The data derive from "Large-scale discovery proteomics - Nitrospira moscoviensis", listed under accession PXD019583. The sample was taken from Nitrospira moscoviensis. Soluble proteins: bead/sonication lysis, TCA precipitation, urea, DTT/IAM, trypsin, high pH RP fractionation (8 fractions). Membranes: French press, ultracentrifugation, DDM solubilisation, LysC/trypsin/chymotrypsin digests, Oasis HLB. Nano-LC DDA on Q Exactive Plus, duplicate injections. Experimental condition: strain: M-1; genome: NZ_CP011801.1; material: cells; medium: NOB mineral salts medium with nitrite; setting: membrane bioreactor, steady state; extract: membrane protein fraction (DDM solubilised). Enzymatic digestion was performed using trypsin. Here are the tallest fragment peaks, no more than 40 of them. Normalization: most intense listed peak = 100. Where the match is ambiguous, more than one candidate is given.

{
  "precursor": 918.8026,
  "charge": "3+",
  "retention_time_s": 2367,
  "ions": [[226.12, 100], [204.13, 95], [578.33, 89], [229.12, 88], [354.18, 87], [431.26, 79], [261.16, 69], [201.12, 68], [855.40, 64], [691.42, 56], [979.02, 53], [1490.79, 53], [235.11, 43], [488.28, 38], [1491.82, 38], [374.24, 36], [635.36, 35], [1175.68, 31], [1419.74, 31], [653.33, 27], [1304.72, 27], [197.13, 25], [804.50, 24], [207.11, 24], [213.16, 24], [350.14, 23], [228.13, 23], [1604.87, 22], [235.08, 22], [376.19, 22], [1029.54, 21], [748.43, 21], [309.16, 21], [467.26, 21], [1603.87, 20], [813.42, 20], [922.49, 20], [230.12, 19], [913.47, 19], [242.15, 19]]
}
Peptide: LDFSSM[Oxidation]TPQQLADEGEK[Carbamidomethyl]IIFGGIGK
Estimated probability: 0.30
Also possible: LDFSSM[Oxidation]TPQQLADEGE[Carbamidomethyl]KIIFGGIGK 0.05
The fragments leave the site open.
Measured neutral mass: 2753.386 Da
Annotation (top candidate):
| m/z | ion |
|---|---|
| 201.12 | a2+ |
| 204.13 | y2+ |
| 207.11 | int. FS-CO |
| 226.12 | int. PQ |
| 228.13 | int. GGI |
| 229.12 | b2+ |
| 235.08 | int. SM[Oxidation] |
| 235.11 | int. FS |
| 242.15 | int. QL |
| 350.14 | int. DFS |
| 354.18 | int. PQQ |
| 374.24 | y4+ |
| 376.19 | b3+ |
| 431.26 | y5+ |
| 467.26 | int. PQQL |
| 578.33 | y6+ |
| 653.33 | int. PQQLAD |
| 691.42 | y7+ |
| 804.50 | y8+ |
| 979.02 | y18++ |
| 1029.54 | y19++ |
| 1175.68 | y11+ |
| 1304.72 | y12+ |
| 1419.74 | y13+ |
| 1490.79 | y14+ |
| 1603.87 | y15+ |
| 1604.87 | y15+ M+1 |